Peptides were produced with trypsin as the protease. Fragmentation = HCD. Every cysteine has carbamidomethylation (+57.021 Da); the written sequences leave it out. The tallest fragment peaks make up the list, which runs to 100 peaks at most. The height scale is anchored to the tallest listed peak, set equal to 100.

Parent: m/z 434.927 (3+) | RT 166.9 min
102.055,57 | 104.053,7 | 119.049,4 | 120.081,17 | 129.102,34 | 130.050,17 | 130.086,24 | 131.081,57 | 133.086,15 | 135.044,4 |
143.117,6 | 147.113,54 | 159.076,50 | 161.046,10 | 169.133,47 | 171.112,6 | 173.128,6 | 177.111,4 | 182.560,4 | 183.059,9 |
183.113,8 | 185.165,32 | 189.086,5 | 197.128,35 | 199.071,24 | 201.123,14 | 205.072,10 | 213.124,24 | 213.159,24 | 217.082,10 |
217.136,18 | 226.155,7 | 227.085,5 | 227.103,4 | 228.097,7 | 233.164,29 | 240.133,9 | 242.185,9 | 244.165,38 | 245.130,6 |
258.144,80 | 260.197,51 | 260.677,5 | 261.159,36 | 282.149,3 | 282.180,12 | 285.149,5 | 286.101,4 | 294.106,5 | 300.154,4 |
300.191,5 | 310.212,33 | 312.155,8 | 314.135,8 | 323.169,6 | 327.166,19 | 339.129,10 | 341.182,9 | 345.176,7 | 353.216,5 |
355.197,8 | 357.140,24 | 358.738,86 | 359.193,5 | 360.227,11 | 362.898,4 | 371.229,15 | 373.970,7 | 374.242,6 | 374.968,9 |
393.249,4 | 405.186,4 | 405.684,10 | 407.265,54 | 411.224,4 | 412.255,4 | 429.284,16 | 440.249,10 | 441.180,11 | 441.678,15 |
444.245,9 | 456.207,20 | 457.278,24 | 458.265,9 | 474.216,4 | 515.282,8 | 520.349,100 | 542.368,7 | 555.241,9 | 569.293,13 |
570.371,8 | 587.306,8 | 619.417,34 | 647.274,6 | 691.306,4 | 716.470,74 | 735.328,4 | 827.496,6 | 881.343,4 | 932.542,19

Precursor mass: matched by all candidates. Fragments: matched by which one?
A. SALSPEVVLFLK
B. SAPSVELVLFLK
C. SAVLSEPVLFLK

The answer is C. Number of matched b and y ions: 9 for A, 8 for B and 15 for C.

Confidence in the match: very strong, 99%
What each peak is:
102.055,immonium E
120.081,immonium F
129.102,y1-H2O+
130.086,y1-NH3+
131.081,a2+
143.117,AV-CO internal
147.113,y1+
159.076,b2+
169.133,PV-CO internal
171.112,AV internal
173.128,LS-CO internal
183.113,LS-H2O internal
185.165,VL-CO internal
189.086,SE-CO internal
197.128,PV internal
199.071,SE-H2O internal
201.123,LS internal
213.159,VL internal
217.082,SE internal
227.103,EP internal
233.164,LF-CO internal
240.133,b3-H2O+
242.185,y2-H2O+
258.144,b3+
260.197,y2+
260.677,y4++
261.159,LF internal
282.180,VLS-H2O internal
300.191,VLS internal
310.212,y5++
314.135,SEP internal
353.216,b4-H2O+
358.738,y6++
360.227,VLF internal
371.229,b4+
374.242,LFL internal
407.265,y3+
440.249,b5-H2O+
457.278,PVLF internal
458.265,b5+
520.349,y4+
569.293,b6-H2O+
587.306,b6+
619.417,y5+
716.470,y6+
827.496,y7-H2O+
932.542,y8+